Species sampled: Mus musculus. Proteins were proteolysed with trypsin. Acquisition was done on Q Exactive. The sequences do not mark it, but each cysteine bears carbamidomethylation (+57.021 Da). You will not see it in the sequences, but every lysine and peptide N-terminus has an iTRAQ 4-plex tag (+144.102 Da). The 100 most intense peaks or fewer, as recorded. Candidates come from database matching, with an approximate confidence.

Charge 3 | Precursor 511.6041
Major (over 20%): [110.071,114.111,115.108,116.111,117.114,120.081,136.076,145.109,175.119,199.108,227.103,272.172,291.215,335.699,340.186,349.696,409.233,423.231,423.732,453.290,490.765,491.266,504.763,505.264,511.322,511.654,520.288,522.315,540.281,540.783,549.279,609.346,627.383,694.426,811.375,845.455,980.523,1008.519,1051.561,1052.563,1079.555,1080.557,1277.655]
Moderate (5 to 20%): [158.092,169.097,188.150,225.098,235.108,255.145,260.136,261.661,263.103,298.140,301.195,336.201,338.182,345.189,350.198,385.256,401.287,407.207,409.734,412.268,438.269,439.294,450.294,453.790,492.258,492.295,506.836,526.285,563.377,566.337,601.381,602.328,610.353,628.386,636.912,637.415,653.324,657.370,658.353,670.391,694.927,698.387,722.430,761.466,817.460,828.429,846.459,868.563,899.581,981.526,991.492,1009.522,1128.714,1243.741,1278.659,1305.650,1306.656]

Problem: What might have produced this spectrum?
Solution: AEFGFDLSHIPR (firm)

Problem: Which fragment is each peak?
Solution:
| m/z | ion |
|---|---|
| 175.12 | y1 +R |
| 272.17 | y2 +P |
| 385.26 | y3 +I |
| 522.32 | y4 +H |
| 261.66 | y4^2+ |
| 609.35 | y5 +S |
| 722.43 | y6 +L |
| 345.19 | b2 +AE |
| 492.26 | b3 +F |
| 549.28 | b4 +G |
| 811.38 | b6 +FD |
| 158.09 | y1-NH3 |
| 255.15 | y2-NH3 |
| 188.15 | a1 |
| 110.07 | H immonium |
| 120.08 | F immonium |
| 145.11 | tag ion |
| 114.11 | reporter ion |
| 115.11 | reporter ion |
| 116.11 | reporter ion |
| 117.11 | reporter ion |
| 610.35 | y5 iso1 |

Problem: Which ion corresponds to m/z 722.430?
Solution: m/z 722.430 represents y6, namely the last 6 residues (LSHIPR), charge 1+.

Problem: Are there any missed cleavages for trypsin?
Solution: The peptide contains none.

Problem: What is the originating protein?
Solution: Trans-1,2-dihydrobenzene-1,2-diol dehydrogenase (Dhdh, Q9DBB8), residues 152 to 163 (not unique: other genes encoding it, 1).

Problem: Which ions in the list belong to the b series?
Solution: b2, b3, b4 and b6.